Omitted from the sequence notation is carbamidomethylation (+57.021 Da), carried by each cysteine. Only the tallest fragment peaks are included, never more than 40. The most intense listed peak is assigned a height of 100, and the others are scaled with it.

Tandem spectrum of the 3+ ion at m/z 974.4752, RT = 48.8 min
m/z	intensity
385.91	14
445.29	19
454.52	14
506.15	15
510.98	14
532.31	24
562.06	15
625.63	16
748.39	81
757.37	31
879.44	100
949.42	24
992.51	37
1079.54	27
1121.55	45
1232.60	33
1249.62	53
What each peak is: 445.29 = y4 | 532.31 = y5 | 748.39 = y7 | 879.44 = y8 | 992.51 = y9 | 1121.55 = y10 | 1249.62 = y11 | 757.37 = b7 | 1232.60 = y11-17
Assignment: IAELSNEIQEAQNTMQELMSESGQLK, probable, 90%
Modified residues: none
Formula: C120H201N33O47S2
Precursor mass error: +8.3 ppm
Intensity explained: 75%
Bond coverage: 8 of 25
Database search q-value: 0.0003
Measured neutral mass: 2920.404 Da

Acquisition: Sample from Arabidopsis thaliana. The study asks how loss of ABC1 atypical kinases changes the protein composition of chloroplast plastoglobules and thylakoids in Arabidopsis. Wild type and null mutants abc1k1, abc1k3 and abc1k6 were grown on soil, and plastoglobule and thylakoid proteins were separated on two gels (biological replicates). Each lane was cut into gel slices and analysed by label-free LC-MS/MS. Sample details: strain: Col-0; time: 2.5 weeks growth; medium: soil, 16 hour photoperiod. The protease used was trypsin. Note that the instrument was Q Exactive.